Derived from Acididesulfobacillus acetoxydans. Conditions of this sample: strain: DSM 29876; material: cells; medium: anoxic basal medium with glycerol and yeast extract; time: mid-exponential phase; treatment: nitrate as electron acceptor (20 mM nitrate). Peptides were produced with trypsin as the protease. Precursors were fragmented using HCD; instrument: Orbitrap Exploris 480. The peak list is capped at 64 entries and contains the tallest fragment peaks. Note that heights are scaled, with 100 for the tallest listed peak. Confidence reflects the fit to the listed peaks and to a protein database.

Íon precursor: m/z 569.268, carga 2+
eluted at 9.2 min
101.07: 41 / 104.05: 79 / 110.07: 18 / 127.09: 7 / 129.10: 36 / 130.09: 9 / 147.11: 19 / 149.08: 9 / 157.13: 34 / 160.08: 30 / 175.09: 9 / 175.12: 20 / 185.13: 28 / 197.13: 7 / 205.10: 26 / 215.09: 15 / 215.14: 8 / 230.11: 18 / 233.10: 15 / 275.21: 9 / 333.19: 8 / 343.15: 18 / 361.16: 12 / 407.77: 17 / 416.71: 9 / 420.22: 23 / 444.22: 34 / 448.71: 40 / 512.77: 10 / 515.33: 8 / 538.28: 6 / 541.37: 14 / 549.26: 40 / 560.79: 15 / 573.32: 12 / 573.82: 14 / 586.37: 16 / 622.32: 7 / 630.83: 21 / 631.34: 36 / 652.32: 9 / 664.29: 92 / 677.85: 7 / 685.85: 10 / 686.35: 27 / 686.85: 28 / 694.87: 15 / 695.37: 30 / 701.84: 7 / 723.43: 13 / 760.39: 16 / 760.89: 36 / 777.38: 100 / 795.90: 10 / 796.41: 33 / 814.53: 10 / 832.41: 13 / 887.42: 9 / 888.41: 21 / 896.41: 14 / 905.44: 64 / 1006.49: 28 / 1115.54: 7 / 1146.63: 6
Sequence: MTQLDESSAR [99%]
Mods: none | Molecular formula: C44H76N14O19S | Monoisotopic mass: 1136.5132 Da | Matched intensity: 47% | Protein match: Methyl-accepting chemotaxis protein (DEACI_0123, A0A8S0XUJ7) | Organism: Acididesulfobacillus acetoxydans | Neutral mass: 1136.521 Da
Identified fragments: y7 777.38; y6 664.29; Imm-M 104.05; y8 905.44; Imm-Q 101.07; y5 549.26; y8-H2O++ 444.22; y9 1006.49; a2 205.10; y4 420.22; y8-NH3 888.41; y1 175.12; b3-H2O 343.15; internal TQ 230.11; b2 233.10; b2-H2O 215.09; b3 361.16; y8-H2O 887.42; y3 333.19